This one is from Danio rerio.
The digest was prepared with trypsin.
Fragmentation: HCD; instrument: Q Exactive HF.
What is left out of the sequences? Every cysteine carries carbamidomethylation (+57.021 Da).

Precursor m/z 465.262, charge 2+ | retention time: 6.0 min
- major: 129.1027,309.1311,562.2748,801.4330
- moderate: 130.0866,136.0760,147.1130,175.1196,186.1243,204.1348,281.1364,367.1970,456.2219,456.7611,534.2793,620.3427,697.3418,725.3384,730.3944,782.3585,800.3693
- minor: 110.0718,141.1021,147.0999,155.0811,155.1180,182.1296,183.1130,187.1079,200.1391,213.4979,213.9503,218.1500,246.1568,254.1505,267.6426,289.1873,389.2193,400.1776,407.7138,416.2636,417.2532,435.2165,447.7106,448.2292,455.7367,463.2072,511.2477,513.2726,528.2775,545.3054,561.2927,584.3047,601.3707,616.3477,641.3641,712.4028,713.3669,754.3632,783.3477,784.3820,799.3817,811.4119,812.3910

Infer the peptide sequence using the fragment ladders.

From precursor m/z 465.262 and charge 2+, the neutral mass comes to 928.509 Da.

In the y series, reading runs from the C-terminus and begins at water plus a proton (19.018):
y1 175.1196: +156.1018 = R
y3 417.2532: +242.1336 = possibly E + L/I, or K + N
y4 545.3054: +128.0522 = Q
y5 616.3477: +71.0423 = A
y6 730.3944: +114.0467 = N
y7 801.4330: +71.0386 = A
The last y ion falls 128.08 short of MH+, which corresponds to K

We read the b series from the N-terminus, starting from a proton (1.007):
b2 200.1391: +199.1318 = possibly A + K
b 513.2726: +313.1335 = an unassigned stretch
From the end of the b ladder to the whole peptide (MH+, less water): 398.23 = an unassigned stretch

What the steps support is KANAQ[242.1336 Da]R; they leave the rest open.

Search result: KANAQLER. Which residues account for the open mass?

Gap 242.1336 -> LE (242.127)
Whole peptide: calculated 928.509 Da, measured 928.509.

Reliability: 99%
Matched peaks:
175.1196	y1
417.2532	y3
545.3054	y4
616.3477	y5
730.3944	y6
801.4330	y7
200.1391	b2
513.2726	b5
528.2775	y4-NH3
713.3669	y6-NH3
784.3820	y7-NH3
182.1296	b2-H2O
183.1130	b2-NH3